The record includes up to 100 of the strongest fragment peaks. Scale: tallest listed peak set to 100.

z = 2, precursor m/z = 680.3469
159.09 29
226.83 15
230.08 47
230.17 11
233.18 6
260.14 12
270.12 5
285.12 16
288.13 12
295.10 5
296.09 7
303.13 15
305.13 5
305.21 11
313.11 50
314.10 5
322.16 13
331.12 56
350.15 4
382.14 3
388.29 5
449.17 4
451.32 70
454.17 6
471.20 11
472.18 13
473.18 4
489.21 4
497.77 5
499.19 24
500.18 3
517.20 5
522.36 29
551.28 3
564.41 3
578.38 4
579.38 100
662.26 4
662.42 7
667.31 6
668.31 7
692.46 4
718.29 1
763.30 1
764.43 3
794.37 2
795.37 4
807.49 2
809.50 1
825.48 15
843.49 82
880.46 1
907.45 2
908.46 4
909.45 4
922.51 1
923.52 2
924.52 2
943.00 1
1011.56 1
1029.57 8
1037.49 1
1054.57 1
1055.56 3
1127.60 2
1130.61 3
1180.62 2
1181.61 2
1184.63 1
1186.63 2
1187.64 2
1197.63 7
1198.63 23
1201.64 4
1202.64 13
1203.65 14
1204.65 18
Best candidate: DNTWYTGAK[+304.2071], probability 99%
Molecular formula: C55[13C]7H91N13[15N]2O19 | Theoretical neutral mass: 1358.6791 Da | Mass error: +0.1 ppm | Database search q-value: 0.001 | Measured neutral mass: 1358.679 Da | Order not shown by the fragments: D1-N2, Y5-T6
Peak annotations: imm W at 159.09; b2+ at 230.08; int(TW-CO) at 260.14; int(TW-H2O) at 270.12; int(TW) at 288.13; a3+ at 303.13; cleaved tag at 305.21; b3-H2O+ at 313.11; b3-NH3+ at 314.10; int(WY-CO) at 322.16; b3+ at 331.12; int(WY) at 350.15; y1+ at 451.32; a4+ at 489.21; b4-H2O+ at 499.19; b4-NH3+ at 500.18; b4+ at 517.20; y2+ at 522.36; y3+ at 579.38; b5-H2O+ at 662.26; y4-H2O+ at 662.42; b6-H2O+ at 763.30; y5-H2O+ at 825.48; y5+ at 843.49; y6-H2O+ at 1011.56; y6+ at 1029.57; y7+ at 1130.61

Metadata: Peptides were generated by digestion with trypsin. Measurements were performed with Orbitrap Fusion Lumos as the instrument.